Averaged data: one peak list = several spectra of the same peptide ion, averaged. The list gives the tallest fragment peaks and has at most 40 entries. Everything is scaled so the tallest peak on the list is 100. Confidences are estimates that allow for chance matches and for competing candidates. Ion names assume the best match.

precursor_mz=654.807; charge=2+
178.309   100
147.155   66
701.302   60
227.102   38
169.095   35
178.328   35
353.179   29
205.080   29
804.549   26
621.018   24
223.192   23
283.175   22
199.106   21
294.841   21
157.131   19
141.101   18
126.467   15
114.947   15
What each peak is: 141.101 (a2), 169.095 (b2), 205.080 (y2), 701.302 (y7)
Candidates: {"PAAAPEAPAAEQGE": "tentative, 60%"}

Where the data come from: Derived from Escherichia coli. Which fragmentation method? HCD.